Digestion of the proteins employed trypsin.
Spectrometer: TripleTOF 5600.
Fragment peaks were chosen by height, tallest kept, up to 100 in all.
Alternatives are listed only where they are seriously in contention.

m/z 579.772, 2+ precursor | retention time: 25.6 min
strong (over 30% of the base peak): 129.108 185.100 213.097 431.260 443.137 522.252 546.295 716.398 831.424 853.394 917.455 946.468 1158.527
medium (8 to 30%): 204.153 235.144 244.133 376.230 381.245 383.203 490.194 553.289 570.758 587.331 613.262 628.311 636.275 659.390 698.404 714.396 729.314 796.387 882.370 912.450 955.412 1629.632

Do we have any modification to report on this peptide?
No.

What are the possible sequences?
1. DPDDGIDNIGK (0.99)

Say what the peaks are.
y4 431.260; y5 546.295; y6 659.390; y7 716.398; y8 831.424; y9 946.468; y10^2 522.252; b2 213.097; b4 443.137; b6 613.262; b9 955.412; y7-H2O 698.404; a2 185.100; prec-H2O^2 570.758; prec 1158.527

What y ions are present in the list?
y4, y5, y6, y7, y8, y9 and y10.